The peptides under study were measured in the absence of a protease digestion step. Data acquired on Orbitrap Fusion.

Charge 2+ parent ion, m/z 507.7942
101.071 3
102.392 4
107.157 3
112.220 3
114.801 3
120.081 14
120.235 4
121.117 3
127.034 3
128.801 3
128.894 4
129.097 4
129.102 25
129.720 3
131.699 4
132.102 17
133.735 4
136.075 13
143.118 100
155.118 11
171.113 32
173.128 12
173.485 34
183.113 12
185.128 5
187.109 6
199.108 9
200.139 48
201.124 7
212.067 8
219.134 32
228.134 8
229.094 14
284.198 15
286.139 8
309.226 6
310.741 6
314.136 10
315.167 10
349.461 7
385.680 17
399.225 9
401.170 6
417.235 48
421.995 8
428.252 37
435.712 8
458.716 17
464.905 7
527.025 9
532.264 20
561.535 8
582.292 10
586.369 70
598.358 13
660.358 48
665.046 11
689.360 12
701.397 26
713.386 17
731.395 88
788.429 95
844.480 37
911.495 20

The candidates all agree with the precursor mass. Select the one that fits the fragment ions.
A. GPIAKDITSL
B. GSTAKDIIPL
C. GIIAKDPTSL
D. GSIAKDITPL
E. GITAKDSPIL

Answer: C, GIIAKDPTSL. Matched b and y fragment ions: 2 for A, 1 for B, 10 for C, 1 for D and 3 for E.

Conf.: 0.99
Peaks accounted for: 132.102 y1 +L, 219.134 y2 +S, 417.235 y4 +PT, 532.264 y5 +D, 660.358 y6 +K, 731.395 y7 +A, 844.480 y8 +I, 171.113 b2 +GI, 284.198 b3 +I, 598.358 b6 +AKD, 201.124 y2-H2O, 399.225 y4-H2O, 713.386 y7-H2O, 143.118 a2, 185.128 IA internal, 199.108 PT internal, 200.139 AK internal, 286.139 PTS internal, 314.136 DPT internal, 315.167 AKD internal, 401.170 DPTS internal, 428.252 IAKD internal